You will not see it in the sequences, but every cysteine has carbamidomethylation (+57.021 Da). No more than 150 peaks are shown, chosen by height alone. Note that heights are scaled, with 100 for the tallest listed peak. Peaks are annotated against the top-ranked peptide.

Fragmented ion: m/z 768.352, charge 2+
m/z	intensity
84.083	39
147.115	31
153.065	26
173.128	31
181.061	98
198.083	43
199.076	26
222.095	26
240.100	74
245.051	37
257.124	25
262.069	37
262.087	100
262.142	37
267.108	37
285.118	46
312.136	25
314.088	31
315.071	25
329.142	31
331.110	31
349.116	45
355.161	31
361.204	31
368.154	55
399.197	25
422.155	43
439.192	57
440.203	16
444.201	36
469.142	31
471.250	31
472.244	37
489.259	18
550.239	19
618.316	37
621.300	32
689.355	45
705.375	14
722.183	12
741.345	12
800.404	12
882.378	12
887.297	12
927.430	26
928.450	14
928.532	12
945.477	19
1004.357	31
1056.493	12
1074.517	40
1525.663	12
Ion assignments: 147.115 y1 +K, 262.142 y2 +D, 361.204 y3 +V, 489.259 y4 +Q, 618.316 y5 +E, 689.355 y6 +A, 945.477 y8 +QQ, 1074.517 y9 +E, 262.087 b2 +NM[Oxidation], 349.116 b3 +S, 471.250 y4-18, 472.244 y4-17, 928.450 y8-17, 1056.493 y9-18, 331.110 b3-18, 444.201 b4-18
Possible identities:
* NM[Oxidation]SIEQQAEQVDK, confident
Bonds covered: 10 of 12
Source protein: Inosine-5'-monophosphate dehydrogenase (guaB, P21879)
Precursor neutral mass: 1534.689 Da
Order taken from the database: N1-M2

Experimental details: Taxonomy: Bacillus subtilis. The peptides come from proteins digested with trypsin. MS used: TripleTOF 5600.